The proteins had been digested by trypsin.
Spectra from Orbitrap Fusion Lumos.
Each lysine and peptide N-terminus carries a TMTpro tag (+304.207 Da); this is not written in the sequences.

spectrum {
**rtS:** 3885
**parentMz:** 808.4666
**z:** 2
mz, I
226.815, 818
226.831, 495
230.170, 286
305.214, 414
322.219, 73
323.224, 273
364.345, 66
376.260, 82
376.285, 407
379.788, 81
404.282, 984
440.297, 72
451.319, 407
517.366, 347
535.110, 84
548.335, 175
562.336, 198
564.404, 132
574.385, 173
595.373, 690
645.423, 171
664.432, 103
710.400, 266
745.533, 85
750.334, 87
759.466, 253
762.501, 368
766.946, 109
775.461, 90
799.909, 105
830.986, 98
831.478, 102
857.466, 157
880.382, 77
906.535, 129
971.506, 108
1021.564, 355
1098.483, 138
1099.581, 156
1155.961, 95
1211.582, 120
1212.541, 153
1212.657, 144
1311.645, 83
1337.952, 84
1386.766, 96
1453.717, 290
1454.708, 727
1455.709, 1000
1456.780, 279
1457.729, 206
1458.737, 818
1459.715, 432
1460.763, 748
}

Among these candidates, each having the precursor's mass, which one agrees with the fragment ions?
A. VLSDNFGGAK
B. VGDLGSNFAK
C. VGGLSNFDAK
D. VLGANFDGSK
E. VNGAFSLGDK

Answer D: VLGANFDGSK. Matches (b and y ions) = 5 for A, 3 for B, 3 for C, 13 for D and 3 for E.

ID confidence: 0.99
Annotation:
| m/z | ion |
|---|---|
| 451.319 | y1 |
| 595.373 | y3 |
| 710.400 | y4 |
| 857.466 | y5 |
| 971.506 | y6 |
| 1212.657 | y9 |
| 404.282 | b1 |
| 517.366 | b2 |
| 574.385 | b3 |
| 645.423 | b4 |
| 759.466 | b5 |
| 906.535 | b6 |
| 1021.564 | b7 |
| 376.285 | a1 |
| 305.214 | cleaved tag |